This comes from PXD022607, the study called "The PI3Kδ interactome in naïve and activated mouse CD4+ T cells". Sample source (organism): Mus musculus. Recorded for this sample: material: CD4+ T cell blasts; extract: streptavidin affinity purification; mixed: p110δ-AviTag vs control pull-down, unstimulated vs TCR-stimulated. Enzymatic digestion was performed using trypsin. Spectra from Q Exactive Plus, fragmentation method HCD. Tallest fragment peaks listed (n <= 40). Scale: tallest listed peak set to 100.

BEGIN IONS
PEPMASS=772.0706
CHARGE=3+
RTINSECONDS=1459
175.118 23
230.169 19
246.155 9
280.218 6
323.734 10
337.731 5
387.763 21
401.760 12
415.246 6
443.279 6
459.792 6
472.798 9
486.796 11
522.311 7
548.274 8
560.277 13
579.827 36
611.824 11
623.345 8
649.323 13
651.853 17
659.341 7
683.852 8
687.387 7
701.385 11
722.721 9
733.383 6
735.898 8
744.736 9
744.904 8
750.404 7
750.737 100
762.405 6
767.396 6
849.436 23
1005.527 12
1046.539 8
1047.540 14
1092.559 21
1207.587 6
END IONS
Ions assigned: y1 175.118 | y5 548.274 | y6 649.323 | y7 762.405 | y8 849.436 | y10 1005.527 | y11 1092.559 | y12 1207.587 | b2(2+) 337.731 | b3(2+) 401.760 | b7(2+) 611.824 | b9(2+) 683.852 | b10(2+) 733.383 | parent-CH4SO(3+) 750.737 | intact tag 230.169
Interpretation: (tmt)-K(tmt)SQM(ox)SADSGVSLTSASQR
Assignment confidence: almost certain, 99%
Other contenders: n/a
Precursor error: -4.3 ppm | Matched intensity: 51% | Bonds covered: 11 of 17 | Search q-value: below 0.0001 | Source protein: MAP kinase-activating death domain protein (Madd, Q80U28) | Residues: 1155-1172 | Protein's organism: Mus musculus | Precursor neutral mass: 2313.190 Da